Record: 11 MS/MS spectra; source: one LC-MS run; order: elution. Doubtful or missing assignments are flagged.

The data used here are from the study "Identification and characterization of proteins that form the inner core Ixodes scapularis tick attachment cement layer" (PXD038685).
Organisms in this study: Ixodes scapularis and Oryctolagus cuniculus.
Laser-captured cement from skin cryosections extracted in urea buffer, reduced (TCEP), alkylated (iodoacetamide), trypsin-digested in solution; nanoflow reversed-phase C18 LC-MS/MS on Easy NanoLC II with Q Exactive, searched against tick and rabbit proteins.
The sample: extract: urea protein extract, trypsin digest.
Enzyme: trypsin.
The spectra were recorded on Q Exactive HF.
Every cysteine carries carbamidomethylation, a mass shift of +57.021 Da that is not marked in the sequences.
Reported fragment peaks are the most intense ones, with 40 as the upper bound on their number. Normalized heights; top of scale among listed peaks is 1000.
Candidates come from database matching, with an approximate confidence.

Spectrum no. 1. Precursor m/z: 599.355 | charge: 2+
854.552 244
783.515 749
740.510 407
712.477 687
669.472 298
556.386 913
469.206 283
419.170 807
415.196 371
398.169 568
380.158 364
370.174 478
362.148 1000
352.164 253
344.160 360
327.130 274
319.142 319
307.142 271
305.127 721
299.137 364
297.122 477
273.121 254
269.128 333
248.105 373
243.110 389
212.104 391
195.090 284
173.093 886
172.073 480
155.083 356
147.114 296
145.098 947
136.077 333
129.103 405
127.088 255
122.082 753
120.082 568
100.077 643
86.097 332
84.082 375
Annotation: none made
Sequence: no confident match
Observed mass: 1196.695 Da

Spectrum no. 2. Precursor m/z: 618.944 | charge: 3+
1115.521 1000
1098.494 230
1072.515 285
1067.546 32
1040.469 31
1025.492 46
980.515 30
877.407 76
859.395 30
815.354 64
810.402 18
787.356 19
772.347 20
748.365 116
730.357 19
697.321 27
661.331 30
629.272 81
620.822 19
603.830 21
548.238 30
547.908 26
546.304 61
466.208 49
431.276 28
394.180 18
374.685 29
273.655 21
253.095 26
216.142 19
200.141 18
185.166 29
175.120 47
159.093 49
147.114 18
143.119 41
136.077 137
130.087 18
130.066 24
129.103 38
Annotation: 147.114 is y1 +K; 431.276 is y3 +RQ; 216.142 is y3²⁺; 546.304 is y4 +D; 273.655 is y4²⁺; 661.331 is y5 +D; 748.365 is y6 +S; 374.685 is y6²⁺; 877.407 is y7 +E; 1040.469 is y8 +Y; 547.908 is y12³⁺; 466.208 is b4; 629.272 is b5 +Y; 815.354 is b6 +W; 129.103 is y1-H2O; 130.087 is y1-NH3; 730.357 is y6-H2O; 859.395 is y7-H2O; 787.356 is a6; 136.077 is Imm-Y; 159.093 is Imm-W; 548.238 is y12³⁺ isotope
Sequence: [+43.0058]-GLHDYWYESDDRQK, probability 0.85
Modifications: carbamylation on the N-terminus
Theoretical neutral mass: 1853.7969 Da
Observed mass: 1853.810 Da
Order taken from the database: G1-L2, H3-D4, R12-Q13

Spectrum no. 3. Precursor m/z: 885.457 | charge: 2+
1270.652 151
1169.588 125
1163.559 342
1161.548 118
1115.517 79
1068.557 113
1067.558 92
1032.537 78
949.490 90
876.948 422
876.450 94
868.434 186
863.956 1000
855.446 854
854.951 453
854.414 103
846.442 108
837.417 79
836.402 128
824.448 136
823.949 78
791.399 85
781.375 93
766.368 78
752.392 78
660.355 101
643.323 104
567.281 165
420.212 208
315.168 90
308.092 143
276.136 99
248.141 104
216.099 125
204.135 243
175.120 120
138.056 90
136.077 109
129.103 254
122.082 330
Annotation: 204.135 is y2 +GK; 420.212 is y4 +SE; 567.281 is y5 +F; 276.136 is b2 +QF; 660.355 is b5 +VER; 1032.537 is b9; 129.103 is y1-H2O; 315.168 is y3-H2O; 643.323 is b5-NH3; 248.141 is a2; 876.450 is parent-H2O²⁺; 876.948 is parent-NH3²⁺
Sequence: QFVERPFAGK[+43.0058]FSEGK, probability 0.40
Observed mass: 1768.899 Da

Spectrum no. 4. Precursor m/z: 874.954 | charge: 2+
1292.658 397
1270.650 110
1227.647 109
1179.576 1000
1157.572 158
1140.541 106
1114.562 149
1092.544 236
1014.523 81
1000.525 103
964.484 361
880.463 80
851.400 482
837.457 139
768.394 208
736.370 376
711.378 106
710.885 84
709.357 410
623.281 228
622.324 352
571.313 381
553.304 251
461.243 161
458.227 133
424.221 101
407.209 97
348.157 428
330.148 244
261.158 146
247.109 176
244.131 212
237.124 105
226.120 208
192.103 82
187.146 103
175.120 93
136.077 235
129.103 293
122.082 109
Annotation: 261.158 is y2 +NK; 424.221 is y3 +Y; 622.324 is y5 +PT; 709.357 is y6 +S; 880.463 is y7 +K[+43.0058]; 1157.572 is y9 +NY; 1270.650 is y10 +L; 129.103 is y1-H2O; 244.131 is y2-NH3; 1140.541 is y9-NH3; 247.109 is b2-H2O; 348.157 is b3-H2O; 461.243 is b4-H2O; 736.370 is b12-NH3²⁺; 237.124 is a2; 136.077 is Imm-Y
Sequence: YTTILNYK[+43.0058]SPTYNK, probability 0.65
Observed mass: 1747.893 Da

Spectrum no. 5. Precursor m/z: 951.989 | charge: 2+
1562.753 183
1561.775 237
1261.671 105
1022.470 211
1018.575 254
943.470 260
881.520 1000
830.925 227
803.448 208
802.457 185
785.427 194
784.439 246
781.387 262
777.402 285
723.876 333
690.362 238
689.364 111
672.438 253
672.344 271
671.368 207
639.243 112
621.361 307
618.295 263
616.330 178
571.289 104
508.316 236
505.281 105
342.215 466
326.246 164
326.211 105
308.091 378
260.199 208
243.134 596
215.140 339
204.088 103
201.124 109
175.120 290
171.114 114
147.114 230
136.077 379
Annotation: 147.114 is y1 +K; 260.199 is y2 +L; 508.316 is y4 +TF; 881.520 is y7 +PLY; 1018.575 is y8 +H; 723.876 is y12²⁺; 1561.775 is y13 +N[+0.9840]; 781.387 is y13²⁺; 830.925 is y14²⁺ +V; 243.134 is b2 +IE; 1022.470 is b9; 215.140 is a2; 943.470 is parent-NH3²⁺; 136.077 is Imm-Y
Sequence: IEVN[+0.9840]GENQHPLYTFLK, probability 0.55; or IEVNGEN[+0.9840]QHPLYTFLK, probability 0.40
Too few site-determining ions to place the modification firmly.
Observed mass: 1901.963 Da

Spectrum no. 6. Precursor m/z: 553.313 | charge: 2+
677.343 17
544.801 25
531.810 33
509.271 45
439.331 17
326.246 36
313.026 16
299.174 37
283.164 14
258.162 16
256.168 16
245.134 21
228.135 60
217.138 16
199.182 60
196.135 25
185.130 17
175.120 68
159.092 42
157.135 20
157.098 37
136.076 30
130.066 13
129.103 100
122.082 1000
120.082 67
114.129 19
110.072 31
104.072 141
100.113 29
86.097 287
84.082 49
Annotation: 175.120 is y1 +R; 283.164 is y4²⁺ +SFR; 157.098 is b1 +[+43.0058]-L; 228.135 is b2 +A; 299.174 is b3 +A; 677.343 is y5-NH3; 129.103 is a1; 544.801 is parent-NH3²⁺; 256.168 is int(AAI); 86.097 is Imm-L/I; 120.082 is Imm-F
Sequence: [+43.0058]-LAAIESFRR, probability 0.60
Observed mass: 1104.611 Da

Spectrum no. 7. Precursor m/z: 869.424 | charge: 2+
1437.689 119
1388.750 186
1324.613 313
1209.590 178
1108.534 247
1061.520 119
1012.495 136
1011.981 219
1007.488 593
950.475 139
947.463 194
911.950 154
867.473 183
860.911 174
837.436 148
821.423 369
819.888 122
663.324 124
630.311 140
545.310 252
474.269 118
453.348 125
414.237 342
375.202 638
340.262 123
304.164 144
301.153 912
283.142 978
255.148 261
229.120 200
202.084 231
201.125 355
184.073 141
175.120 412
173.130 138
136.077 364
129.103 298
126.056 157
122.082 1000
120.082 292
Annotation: 175.120 is y1 +R; 304.164 is y2 +E; 375.202 is y3 +A; 474.269 is y4 +V; 545.310 is y5 +A; 821.423 is y7 +FE; 950.475 is y8 +E; 1007.488 is y9 +G; 1108.534 is y10 +T; 1209.590 is y11 +T; 1324.613 is y12 +D; 1437.689 is y13 +I; 202.084 is b2 +[+43.0058]-AS; 301.153 is b3 +V; 414.237 is b4 +I; 630.311 is b6 +DT; 184.073 is b2-H2O; 283.142 is b3-H2O; 860.911 is parent-NH3²⁺; 201.125 is int(ID-CO); 229.120 is int(ID); 120.082 is Imm-F
Sequence: [+43.0058]-ASVIDTTGEFEAVAER, probability 0.85
Modifications: carbamylation on the N-terminus
Theoretical neutral mass: 1736.8217 Da
Observed mass: 1736.833 Da
Order taken from the database: A1-S2, F10-E11

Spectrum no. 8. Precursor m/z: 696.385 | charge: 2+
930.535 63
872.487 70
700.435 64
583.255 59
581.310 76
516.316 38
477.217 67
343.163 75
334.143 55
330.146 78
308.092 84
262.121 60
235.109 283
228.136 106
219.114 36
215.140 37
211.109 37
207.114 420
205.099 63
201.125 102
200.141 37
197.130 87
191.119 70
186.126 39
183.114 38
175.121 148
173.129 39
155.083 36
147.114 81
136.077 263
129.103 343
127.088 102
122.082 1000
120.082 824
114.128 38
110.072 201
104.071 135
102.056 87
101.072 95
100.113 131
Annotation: none made
Sequence: unassigned
Observed mass: 1390.755 Da

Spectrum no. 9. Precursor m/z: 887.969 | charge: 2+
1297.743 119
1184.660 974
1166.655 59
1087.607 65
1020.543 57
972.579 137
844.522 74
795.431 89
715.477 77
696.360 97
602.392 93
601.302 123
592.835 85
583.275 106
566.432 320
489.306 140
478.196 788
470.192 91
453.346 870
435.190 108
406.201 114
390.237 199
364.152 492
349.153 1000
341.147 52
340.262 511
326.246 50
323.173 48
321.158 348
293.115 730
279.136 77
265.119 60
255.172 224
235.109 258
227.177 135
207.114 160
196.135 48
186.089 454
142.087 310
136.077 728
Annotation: 390.237 is y4; 489.306 is y5 +V; 602.392 is y6 +L; 715.477 is y7 +L; 844.522 is y8 +E; 972.579 is y10 +GA; 1087.607 is y11 +D; 1184.660 is y12 +P; 592.835 is y12²⁺; 1297.743 is y13 +L; 795.431 is y15²⁺ +YE; 186.089 is b2 +[+43.0058]-AA; 349.153 is b3 +Y; 478.196 is b4 +E; 1166.655 is y12-H2O; 321.158 is a3; 207.114 is int(AY-CO); 227.177 is int(LL); 235.109 is int(AY); 265.119 is int(YE-CO); 293.115 is int(YE); 326.246 is int(LLV); 341.147 is int(PDGA); 364.152 is int(AYE); 406.201 is int(YEL); 470.192 is int(PDGAE); 583.275 is int(PDGAEL); 136.077 is Imm-Y
Sequence: [+43.0058]-AAYELPDGAELLVGSVK, probability 0.85
Modifications: carbamylation on the N-terminus
Theoretical neutral mass: 1773.9149 Da
Observed mass: 1773.923 Da
Order taken from the database: A1-A2, G8-A9, G14-K17

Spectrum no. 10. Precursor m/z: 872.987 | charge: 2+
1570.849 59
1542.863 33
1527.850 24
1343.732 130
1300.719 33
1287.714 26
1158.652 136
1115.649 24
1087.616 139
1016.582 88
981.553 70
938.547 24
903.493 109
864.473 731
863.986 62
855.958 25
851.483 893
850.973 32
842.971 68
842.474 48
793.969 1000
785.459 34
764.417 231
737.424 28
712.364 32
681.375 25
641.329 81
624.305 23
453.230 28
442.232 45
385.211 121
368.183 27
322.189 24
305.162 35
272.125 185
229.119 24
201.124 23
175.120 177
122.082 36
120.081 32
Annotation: 175.120 is y1 +R; 322.189 is y2 +F; 453.230 is y3 +M; 764.417 is y6 +PLT; 737.424 is y13²⁺; 793.969 is y14²⁺ +L; 272.125 is b2 +[+43.0058]-DL; 385.211 is b3 +L; 442.232 is b4 +G; 641.329 is b6 +QA; 712.364 is b7 +A; 981.553 is b9 +IR; 1570.849 is b14; 305.162 is y2-NH3; 903.493 is y7-NH3; 1016.582 is y8-NH3; 1087.616 is y9-NH3; 1158.652 is y10-NH3; 1343.732 is y12-NH3; 785.459 is y14-NH3²⁺; 624.305 is b6-NH3; 1542.863 is a14; 863.986 is parent-H2O²⁺; 864.473 is parent-NH3²⁺; 120.081 is Imm-F
Sequence: [+43.0058]-DLLGQAAIRPLTMFR, probability 0.85
Modifications: carbamylation on the N-terminus
Theoretical neutral mass: 1743.9454 Da
Observed mass: 1743.959 Da
Order taken from the database: Q5-A6, I8-R9, P10-T12

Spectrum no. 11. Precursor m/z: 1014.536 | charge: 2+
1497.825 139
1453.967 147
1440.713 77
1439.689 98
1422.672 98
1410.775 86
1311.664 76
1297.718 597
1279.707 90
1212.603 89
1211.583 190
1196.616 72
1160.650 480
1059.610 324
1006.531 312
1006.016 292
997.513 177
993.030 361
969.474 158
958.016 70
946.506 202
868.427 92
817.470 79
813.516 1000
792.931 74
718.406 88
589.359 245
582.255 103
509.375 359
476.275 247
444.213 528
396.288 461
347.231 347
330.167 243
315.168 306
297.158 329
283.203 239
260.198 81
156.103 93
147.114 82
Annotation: 147.114 is y1 +K; 260.198 is y2 +L; 347.231 is y3 +S; 476.275 is y4 +E; 589.359 is y5 +I; 718.406 is y6 +E; 817.470 is y7 +V; 946.506 is y8 +E; 1059.610 is y9 +L; 1160.650 is y10 +T; 1297.718 is y11 +H; 1410.775 is y12 +L; 1497.825 is y13 +S; 792.931 is y14²⁺ +S; 315.168 is b3 +[+43.0058]-ASL; 444.213 is b4 +E; 868.427 is b8; 969.474 is b9 +T; 1211.583 is b11 +LE; 1439.689 is b13 +VE; 1279.707 is y11-H2O; 297.158 is b3-H2O; 1006.016 is parent-NH3²⁺; 330.167 is int(SLE)
Sequence: [+43.0058]-ASLESSLHTLEVEIESLK, probability 0.85
Modifications: carbamylation on the N-terminus
Theoretical neutral mass: 2027.0423 Da
Observed mass: 2027.057 Da
Order taken from the database: A1-L3